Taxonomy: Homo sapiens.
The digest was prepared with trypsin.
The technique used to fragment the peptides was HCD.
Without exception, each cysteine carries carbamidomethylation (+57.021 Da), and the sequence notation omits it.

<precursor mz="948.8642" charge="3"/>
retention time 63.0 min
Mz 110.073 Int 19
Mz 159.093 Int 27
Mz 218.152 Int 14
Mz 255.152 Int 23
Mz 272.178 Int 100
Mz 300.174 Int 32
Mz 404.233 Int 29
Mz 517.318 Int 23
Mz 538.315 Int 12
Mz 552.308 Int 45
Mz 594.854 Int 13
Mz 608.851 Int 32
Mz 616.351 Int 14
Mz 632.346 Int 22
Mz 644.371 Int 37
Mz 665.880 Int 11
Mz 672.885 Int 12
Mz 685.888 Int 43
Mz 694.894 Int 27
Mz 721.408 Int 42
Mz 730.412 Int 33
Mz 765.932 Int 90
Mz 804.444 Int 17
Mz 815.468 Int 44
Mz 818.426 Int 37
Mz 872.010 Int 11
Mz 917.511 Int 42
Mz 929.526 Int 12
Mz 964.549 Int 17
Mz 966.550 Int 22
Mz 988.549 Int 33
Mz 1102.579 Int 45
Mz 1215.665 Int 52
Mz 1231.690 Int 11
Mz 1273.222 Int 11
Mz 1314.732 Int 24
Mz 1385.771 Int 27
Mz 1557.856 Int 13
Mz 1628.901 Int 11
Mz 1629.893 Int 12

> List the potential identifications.
WIGPEKGVVHLATAAVLNAVWDLWAK - confident

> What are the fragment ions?
y2: 218.152
y3: 404.233
y4: 517.318
y5: 632.346
y6: 818.426
y9: 1102.579
y10: 1215.665
y11: 1314.732
y12: 1385.771
y14: 1557.856
y15: 1628.901
y24^2+: 1273.222
b2: 300.174
b9: 966.550
b10^2+: 552.308
b11^2+: 608.851
b12^2+: 644.371
b13^2+: 694.894
b14^2+: 730.412
b15^2+: 765.932
b16^2+: 815.468
b17^2+: 872.010
b19^2+: 964.549
b13-H2O^2+: 685.888
b14-H2O^2+: 721.408
a2: 272.178
Imm-H: 110.073
Imm-W: 159.093
y15 isotope: 1629.893

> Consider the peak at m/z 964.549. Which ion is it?
The m/z 964.549 peak is b19^2+, meaning the first 19 residues (WIGPEKGVVHLATAAVLNA), charge 2+.